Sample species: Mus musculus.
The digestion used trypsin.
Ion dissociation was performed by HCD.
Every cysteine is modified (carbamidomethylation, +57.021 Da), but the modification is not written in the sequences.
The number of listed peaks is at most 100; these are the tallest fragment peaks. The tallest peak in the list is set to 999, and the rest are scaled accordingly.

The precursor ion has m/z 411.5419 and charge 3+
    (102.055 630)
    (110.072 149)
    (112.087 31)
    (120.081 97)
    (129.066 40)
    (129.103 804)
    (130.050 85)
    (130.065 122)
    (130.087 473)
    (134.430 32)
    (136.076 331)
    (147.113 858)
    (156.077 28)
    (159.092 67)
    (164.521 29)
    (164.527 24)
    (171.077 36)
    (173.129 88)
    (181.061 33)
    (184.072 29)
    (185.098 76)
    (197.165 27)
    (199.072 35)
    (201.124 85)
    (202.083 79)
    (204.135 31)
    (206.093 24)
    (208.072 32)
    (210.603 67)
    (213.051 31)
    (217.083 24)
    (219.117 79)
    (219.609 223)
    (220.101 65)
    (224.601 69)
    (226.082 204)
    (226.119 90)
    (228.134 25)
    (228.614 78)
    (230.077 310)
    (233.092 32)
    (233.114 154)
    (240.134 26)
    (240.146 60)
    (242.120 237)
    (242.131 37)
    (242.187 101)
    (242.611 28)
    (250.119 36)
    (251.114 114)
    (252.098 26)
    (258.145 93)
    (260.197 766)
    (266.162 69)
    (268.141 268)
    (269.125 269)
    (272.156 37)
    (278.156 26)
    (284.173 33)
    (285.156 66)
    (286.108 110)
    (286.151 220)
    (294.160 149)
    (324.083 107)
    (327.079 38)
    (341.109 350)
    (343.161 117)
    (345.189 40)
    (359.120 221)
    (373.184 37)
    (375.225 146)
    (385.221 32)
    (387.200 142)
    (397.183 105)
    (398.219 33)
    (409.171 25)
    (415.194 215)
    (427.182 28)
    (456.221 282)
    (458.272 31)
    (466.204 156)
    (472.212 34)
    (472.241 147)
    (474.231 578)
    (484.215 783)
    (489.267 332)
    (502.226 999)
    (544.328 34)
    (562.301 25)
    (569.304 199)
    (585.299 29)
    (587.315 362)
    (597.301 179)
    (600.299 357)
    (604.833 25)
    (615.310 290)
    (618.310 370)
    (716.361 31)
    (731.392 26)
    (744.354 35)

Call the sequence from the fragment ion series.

The precursor has m/z 411.5419 and charge 3+, which gives a neutral mass of 1231.604 Da.

Here is the y series, read from the C-terminus and starting from water plus a proton (19.018):
y1 147.113: +128.095 = K
y2 260.197: +113.084 = L/I
y3 375.225: +115.028 = D
y4 489.267: +114.042 = N
y5 618.310: +129.043 = E
y6 731.392: +113.082 = L/I
Beyond the last y ion, up to the whole peptide (MH+): 501.22 = a gap, left open

b ions: N-terminus first, starting mass one proton (1.007):
b2 286.151: +285.144 = a mass that would fit E + R, or V + W
b3 415.194: +129.043 = E
b4 502.226: +87.032 = S
b5 615.310: +113.084 = L/I
b6 744.354: +129.044 = E

These steps get as far as <gap 285.144>ESLENDLK, leaving the gaps open. I and L are not distinguished.

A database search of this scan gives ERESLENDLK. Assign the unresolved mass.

The gap of 285.144 is ER, calculated 285.144.
The whole peptide comes to 1231.604 Da, against 1231.604 measured.

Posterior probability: 0.99
Matched peaks: [(102.06, "a1"), (112.09, "imm(R-NH3)"), (129.10, "y1-H2O"), (130.09, "y1-NH3"), (147.11, "y1"), (173.13, "SL-CO internal"), (199.07, "ES-H2O internal"), (201.12, "SL internal"), (202.08, "ND-CO internal"), (217.08, "ES internal"), (230.08, "ND internal"), (242.19, "y2-H2O"), (242.61, "b4-H2O(2+)"), (260.20, "y2"), (268.14, "b2-H2O"), (269.13, "b2-NH3"), (286.15, "b2"), (341.11, "END-H2O internal"), (343.16, "NDL internal"), (359.12, "END internal"), (373.18, "RES internal"), (375.23, "y3"), (387.20, "a3"), (397.18, "b3-H2O"), (415.19, "b3"), (472.24, "y4-NH3"), (474.23, "a4"), (484.22, "b4-H2O"), (489.27, "y4"), (502.23, "b4"), (587.32, "a5"), (597.30, "b5-H2O"), (600.30, "y5-H2O"), (615.31, "b5"), (618.31, "y5"), (716.36, "a6"), (731.39, "y6"), (744.35, "b6")]